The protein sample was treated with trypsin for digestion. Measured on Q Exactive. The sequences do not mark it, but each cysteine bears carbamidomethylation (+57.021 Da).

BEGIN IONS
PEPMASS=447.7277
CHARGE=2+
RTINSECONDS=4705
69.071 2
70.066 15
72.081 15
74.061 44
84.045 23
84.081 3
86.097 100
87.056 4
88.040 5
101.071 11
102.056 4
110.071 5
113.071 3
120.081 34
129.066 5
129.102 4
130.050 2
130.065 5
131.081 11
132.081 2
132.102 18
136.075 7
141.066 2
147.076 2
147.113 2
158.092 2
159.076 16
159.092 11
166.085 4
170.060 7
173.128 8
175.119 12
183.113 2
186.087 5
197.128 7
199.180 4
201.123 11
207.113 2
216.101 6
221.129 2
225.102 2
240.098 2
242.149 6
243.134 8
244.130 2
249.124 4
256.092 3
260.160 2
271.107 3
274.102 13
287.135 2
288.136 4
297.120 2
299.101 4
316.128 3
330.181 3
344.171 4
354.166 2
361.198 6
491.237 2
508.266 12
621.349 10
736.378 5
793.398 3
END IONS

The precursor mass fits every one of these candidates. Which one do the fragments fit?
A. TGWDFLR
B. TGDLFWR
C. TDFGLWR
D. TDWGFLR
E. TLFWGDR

The answer is B.

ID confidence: very strong, 99%
Ion assignments: a_1 = 74.06; immonium L/I = 86.10; immonium D = 88.04; immonium F = 120.08; a_2 = 131.08; b_2-H2O = 141.07; y_1-NH3 = 158.09; b_2 = 159.08; immonium W = 159.09; y_1 = 175.12; b_3-H2O = 256.09; b_3 = 274.10; y_2-NH3 = 344.17; y_2 = 361.20; y_3-NH3 = 491.24; y_3 = 508.27; y_4 = 621.35; y_5 = 736.38; y_6 = 793.40